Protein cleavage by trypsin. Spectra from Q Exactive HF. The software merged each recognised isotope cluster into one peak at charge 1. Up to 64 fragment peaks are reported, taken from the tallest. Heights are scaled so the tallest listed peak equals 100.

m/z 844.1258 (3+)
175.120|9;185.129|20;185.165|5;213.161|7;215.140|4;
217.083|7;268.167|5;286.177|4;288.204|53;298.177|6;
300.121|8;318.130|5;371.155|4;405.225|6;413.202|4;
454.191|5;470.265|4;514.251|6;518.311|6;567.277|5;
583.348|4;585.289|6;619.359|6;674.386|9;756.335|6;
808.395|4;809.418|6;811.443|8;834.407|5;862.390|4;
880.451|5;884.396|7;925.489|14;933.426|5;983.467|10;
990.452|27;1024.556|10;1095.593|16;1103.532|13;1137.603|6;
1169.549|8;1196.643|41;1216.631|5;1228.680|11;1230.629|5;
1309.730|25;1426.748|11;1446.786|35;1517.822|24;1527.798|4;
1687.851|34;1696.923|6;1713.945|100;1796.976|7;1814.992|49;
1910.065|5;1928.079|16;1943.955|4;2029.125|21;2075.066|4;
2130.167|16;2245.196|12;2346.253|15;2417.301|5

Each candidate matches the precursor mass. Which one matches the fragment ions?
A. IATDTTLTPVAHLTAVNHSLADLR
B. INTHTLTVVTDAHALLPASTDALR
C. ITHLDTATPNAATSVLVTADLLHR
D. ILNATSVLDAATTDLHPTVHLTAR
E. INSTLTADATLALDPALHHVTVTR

Option A. Compare the matched b and y ions: 21 for A, 3 for B, 3 for C, 3 for D and 2 for E.

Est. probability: 0.99
Labelled peaks:
175.120: y1
185.129: b2
215.140: int. TL
217.083: int. TD
268.167: b3-H2O
286.177: b3
288.204: y2
298.177: int. TPV
300.121: int. TDT-H2O
318.130: int. TDT
405.225: int. PVAH
518.311: int. PVAHL
585.289: b6-H2O
619.359: int. PVAHLT
674.386: y6
811.443: y7
925.489: y8
1024.556: y9
1095.593: y10
1196.643: y11
1309.730: y12
1446.786: y13
1517.822: y14
1696.923: y16-NH3
1713.945: y16
1796.976: y17-H2O
1814.992: y17
1910.065: y18-H2O
1928.079: y18
2029.125: y19
2130.167: y20
2245.196: y21
2346.253: y22
2417.301: y23